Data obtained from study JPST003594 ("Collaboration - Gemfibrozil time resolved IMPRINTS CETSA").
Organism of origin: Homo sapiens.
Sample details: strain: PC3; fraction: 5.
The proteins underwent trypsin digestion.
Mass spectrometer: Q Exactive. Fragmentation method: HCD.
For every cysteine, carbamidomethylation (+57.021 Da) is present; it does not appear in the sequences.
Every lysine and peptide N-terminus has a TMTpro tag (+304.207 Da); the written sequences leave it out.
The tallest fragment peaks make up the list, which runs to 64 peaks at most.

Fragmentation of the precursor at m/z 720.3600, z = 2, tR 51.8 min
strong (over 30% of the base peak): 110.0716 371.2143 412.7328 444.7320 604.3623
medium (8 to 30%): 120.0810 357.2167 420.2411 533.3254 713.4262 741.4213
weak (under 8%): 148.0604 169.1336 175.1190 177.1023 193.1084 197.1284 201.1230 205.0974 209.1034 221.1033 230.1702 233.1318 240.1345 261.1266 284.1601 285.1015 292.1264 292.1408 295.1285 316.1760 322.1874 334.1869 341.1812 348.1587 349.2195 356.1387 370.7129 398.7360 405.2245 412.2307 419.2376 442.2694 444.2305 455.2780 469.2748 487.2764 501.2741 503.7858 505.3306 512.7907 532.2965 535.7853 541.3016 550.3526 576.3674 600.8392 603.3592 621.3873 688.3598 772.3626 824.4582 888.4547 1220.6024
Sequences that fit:
  DIAHM[+15.9949]ISGFE: 99%
Mods: oxidation on M5; Precursor error: -2.3 ppm; Bond coverage: 8 of 9; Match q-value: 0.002; Protein: Proteasome subunit beta type-4 (PSMB4, P28070); Location: 255-264; Species: Homo sapiens; Measured neutral mass: 1438.705 Da; Cleavage: one end was not made by the enzyme
Assignments: 110.0716 (Imm-H); 120.0810 (Imm-F); 148.0604 (y1); 177.1023 (internal-GF-CO); 201.1230 (internal-IS); 205.0974 (internal-GF); 209.1034 (internal-AH); 233.1318 (internal-M[+15.9949]I-CO); 261.1266 (internal-M[+15.9949]I); 285.1015 (internal-HM[+15.9949]); 292.1264 (internal-SGF); 295.1285 (y2); 322.1874 (internal-IAH); 348.1587 (internal-M[+15.9949]IS); 356.1387 (internal-AHM[+15.9949]); 420.2411 (b1); 444.7320 (b5 2+); 501.2741 (b6 2+); 505.3306 (a2); 533.3254 (b2); 535.7853 (b7-H2O 2+); 576.3674 (a3); 604.3623 (b3); 688.3598 (parent-CH4SO 2+); 713.4262 (a4); 741.4213 (b4); 772.3626 (y7-CH4SO); 824.4582 (b5-CH4SO); 888.4547 (b5)